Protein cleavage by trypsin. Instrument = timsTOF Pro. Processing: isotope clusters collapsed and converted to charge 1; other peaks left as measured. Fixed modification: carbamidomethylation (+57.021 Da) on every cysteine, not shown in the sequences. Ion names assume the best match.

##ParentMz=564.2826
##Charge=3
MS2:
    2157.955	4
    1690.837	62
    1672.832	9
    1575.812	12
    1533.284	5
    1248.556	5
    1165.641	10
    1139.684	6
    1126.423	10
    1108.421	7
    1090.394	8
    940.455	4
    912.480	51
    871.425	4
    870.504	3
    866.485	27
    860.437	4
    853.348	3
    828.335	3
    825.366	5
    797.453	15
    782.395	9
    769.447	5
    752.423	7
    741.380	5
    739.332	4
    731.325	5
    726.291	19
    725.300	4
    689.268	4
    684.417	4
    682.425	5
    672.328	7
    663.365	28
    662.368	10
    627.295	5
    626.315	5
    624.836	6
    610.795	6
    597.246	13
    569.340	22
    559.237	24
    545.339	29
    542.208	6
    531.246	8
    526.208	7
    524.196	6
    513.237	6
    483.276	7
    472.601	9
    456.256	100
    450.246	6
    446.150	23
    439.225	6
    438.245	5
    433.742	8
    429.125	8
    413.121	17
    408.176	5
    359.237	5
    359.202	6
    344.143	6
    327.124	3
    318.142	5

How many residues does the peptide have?
15 residues.

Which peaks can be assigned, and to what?
1690.837 [precursor], 545.339 [y5], 866.485 [y8], 726.291 [b6], 413.121 [b3], 597.246 [b5], 1575.812 [y14], 1165.641 [y11], 433.742 [y8(2+)], 483.276 [y9(2+)], 526.208 [b4], 825.366 [b7]

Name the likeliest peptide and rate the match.
  DCHLAQ[+0.9840]VPSHTVVAR (prob. 99%)

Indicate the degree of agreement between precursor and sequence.
The computed m/z is 564.2825; the error is therefore +0.2 ppm.

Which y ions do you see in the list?
y5, y8, y9, y11 and y14.